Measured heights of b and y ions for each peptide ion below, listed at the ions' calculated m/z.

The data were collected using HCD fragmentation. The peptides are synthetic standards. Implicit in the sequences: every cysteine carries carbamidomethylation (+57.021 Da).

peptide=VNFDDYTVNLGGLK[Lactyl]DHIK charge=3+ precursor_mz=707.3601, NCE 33
-----
1. 147.113 : 2671 "y1"
2. 214.119 : 5122 "b2"
3. 260.197 : 534 "y2"
4. 356.703 : 94 "y5²⁺"
5. 361.187 : 310 "b3"
6. 397.256 : 1781 "y3"
7. 413.245 : 155 "y6²⁺"
8. 441.756 : 243 "y7²⁺"
9. 470.267 : 590 "y8²⁺"
10. 476.214 : 287 "b4"
11. 512.283 : 1390 "y4"
12. 526.809 : 482 "y9²⁺"
13. 583.830 : 381 "y10²⁺"
14. 591.241 : 216 "b5"
15. 633.364 : 444 "y11²⁺"
16. 683.888 : 520 "y12²⁺"
17. 712.399 : 1981 "y5"
18. 754.304 : 252 "b6"
19. 765.420 : 751 "y13²⁺"
20. 822.933 : 312 "y14²⁺"
21. 825.483 : 766 "y6"
22. 855.352 : 483 "b7"
23. 880.447 : 372 "y15²⁺"
24. 882.504 : 2507 "y7"
25. 939.526 : 10000 "y8"
26. 953.981 : 401 "y16²⁺"
27. 1052.610 : 3069 "y9"
28. 1068.463 : 107 "b9"
29. 1166.653 : 5674 "y10"
30. 1265.721 : 1779 "y11"
31. 1366.769 : 1467 "y12"
32. 1759.886 : 116 "y15"
-----

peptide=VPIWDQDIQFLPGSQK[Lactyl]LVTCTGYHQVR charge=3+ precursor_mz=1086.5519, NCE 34
-----
1. 175.119 : 5562 "y1"
2. 197.128 : 7100 "b2"
3. 274.187 : 2102 "y2"
4. 310.213 : 2412 "b3"
5. 402.246 : 4365 "y3"
6. 496.292 : 1721 "b4"
7. 539.305 : 4937 "y4"
8. 611.319 : 2991 "b5"
9. 702.368 : 1726 "y5"
10. 739.377 : 1659 "b6"
11. 759.390 : 5767 "y6"
12. 854.404 : 10000 "b7"
13. 860.437 : 6074 "y7"
14. 967.488 : 5757 "b8"
15. 1095.547 : 7280 "b9"
16. 1242.615 : 4983 "b10"
17. 1355.699 : 4187 "b11"
-----

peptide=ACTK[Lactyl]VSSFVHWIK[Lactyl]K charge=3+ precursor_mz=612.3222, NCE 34
-----
1. 147.113 : 3066 "y1"
2. 347.229 : 9033 "y2"
3. 392.229 : 4241 "y5²⁺"
4. 441.763 : 750 "y6²⁺"
5. 460.313 : 4241 "y3"
6. 515.298 : 911 "y7²⁺"
7. 526.758 : 352 "b9²⁺"
8. 558.814 : 2181 "y8²⁺"
9. 602.330 : 8823 "y9²⁺"
10. 646.392 : 7212 "y4"
11. 651.864 : 6611 "y10²⁺"
12. 744.869 : 349 "b12²⁺"
13. 751.922 : 3311 "y11²⁺"
14. 783.451 : 9448 "y5"
15. 802.446 : 2683 "y12²⁺"
16. 882.520 : 3308 "y6"
17. 1029.588 : 2207 "y7"
18. 1116.620 : 2651 "y8"
19. 1203.652 : 10000 "y9"
20. 1302.720 : 4585 "y10"
-----

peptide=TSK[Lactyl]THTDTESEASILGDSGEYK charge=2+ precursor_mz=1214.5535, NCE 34
-----
1. 147.113 : 3545 "y1"
2. 310.176 : 8418 "y2"
3. 389.203 : 1584 "b3"
4. 496.240 : 3010 "y4"
5. 583.272 : 7456 "y5"
6. 627.310 : 3721 "b5"
7. 698.299 : 2981 "y6"
8. 728.357 : 3098 "b6"
9. 755.321 : 10000 "y7"
10. 843.384 : 2654 "b7"
11. 868.405 : 9775 "y8"
12. 944.432 : 2000 "b8"
13. 981.489 : 2017 "y9"
14. 1068.521 : 2349 "y10"
15. 1073.475 : 2443 "b9"
16. 1139.558 : 1779 "y11"
17. 1268.600 : 1595 "y12"
18. 1289.549 : 1827 "b11"
19. 1360.586 : 1659 "b12"
20. 1447.618 : 1930 "b13"
21. 1560.702 : 1573 "b14"
22. 1700.750 : 2430 "y16"
23. 1801.797 : 3057 "y17"
-----

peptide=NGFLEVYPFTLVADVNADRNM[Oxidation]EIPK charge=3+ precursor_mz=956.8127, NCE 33
-----
1. 122.586 : 40 "y2²⁺"
2. 147.113 : 842 "y1"
3. 172.072 : 2722 "b2"
4. 244.166 : 7021 "y2"
5. 319.140 : 10000 "b3"
6. 357.250 : 655 "y3"
7. 432.224 : 1027 "b4"
8. 561.267 : 1028 "b5"
9. 633.328 : 116 "y5"
10. 651.827 : 143 "y11²⁺"
11. 660.335 : 411 "b6"
12. 709.341 : 113 "y12²⁺"
13. 744.859 : 187 "y13²⁺"
14. 794.393 : 176 "y14²⁺"
15. 823.398 : 103 "b7"
16. 850.935 : 105 "y15²⁺"
17. 901.459 : 472 "y16²⁺"
18. 903.472 : 882 "y7"
19. 974.993 : 284 "y17²⁺"
20. 1018.499 : 103 "y8"
21. 1023.520 : 3682 "y18²⁺"
22. 1089.536 : 302 "y9"
23. 1105.052 : 2209 "y19²⁺"
24. 1154.586 : 1060 "y20²⁺"
25. 1203.579 : 830 "y10"
26. 1219.107 : 726 "y21²⁺"
27. 1275.649 : 337 "y22²⁺"
28. 1302.647 : 1131 "y11"
29. 1417.674 : 833 "y12"
30. 1488.711 : 1736 "y13"
31. 1587.780 : 831 "y14"
32. 1700.864 : 345 "y15"
33. 1801.911 : 291 "y16"
34. 1948.980 : 128 "y17"
35. 1965.959 : 293 "b18"
-----

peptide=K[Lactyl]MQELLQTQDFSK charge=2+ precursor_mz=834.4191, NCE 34
-----
1. 147.113 : 1832 "y1"
2. 234.145 : 3003 "y2"
3. 332.164 : 7080 "b2"
4. 381.213 : 3735 "y3"
5. 460.222 : 6226 "b3"
6. 496.240 : 4604 "y4"
7. 589.265 : 3728 "b4"
8. 624.299 : 3232 "y5"
9. 702.349 : 1401 "b5"
10. 725.346 : 9395 "y6"
11. 815.433 : 445 "b6"
12. 853.405 : 5532 "y7"
13. 943.492 : 305 "b7"
14. 966.489 : 10000 "y8"
15. 1044.539 : 220 "b8"
16. 1079.573 : 6406 "y9"
17. 1208.616 : 5791 "y10"
18. 1336.674 : 4670 "y11"
19. 1467.715 : 2107 "y12"
-----

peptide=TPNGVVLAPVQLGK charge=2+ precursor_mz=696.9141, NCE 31
-----
1. 147.113 : 3391 "y1"
2. 199.108 : 4736 "b2"
3. 204.134 : 3628 "y2"
4. 313.151 : 168 "b3"
5. 317.218 : 2717 "y3"
6. 413.263 : 7593 "y8²⁺"
7. 445.277 : 2183 "y4"
8. 641.398 : 10000 "y6"
9. 646.390 : 327 "y13²⁺"
10. 712.435 : 4146 "y7"
11. 825.519 : 7256 "y8"
12. 924.588 : 4023 "y9"
13. 948.551 : 160 "b10"
14. 1023.656 : 695 "y10"
15. 1080.678 : 1768 "y11"
-----

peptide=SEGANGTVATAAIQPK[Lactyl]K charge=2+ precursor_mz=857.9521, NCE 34
-----
1. 147.113 : 934 "y1"
2. 217.082 : 2191 "b2"
3. 274.103 : 3318 "b3"
4. 345.140 : 676 "b4"
5. 347.229 : 1151 "y2"
6. 444.282 : 10000 "y3"
7. 572.340 : 975 "y4"
8. 685.424 : 758 "y5"
9. 756.461 : 1044 "y6"
10. 827.499 : 1282 "y7"
11. 928.546 : 2039 "y8"
12. 999.583 : 3374 "y9"
13. 1098.652 : 1270 "y10"
14. 1199.699 : 552 "y11"
15. 1256.721 : 803 "y12"
-----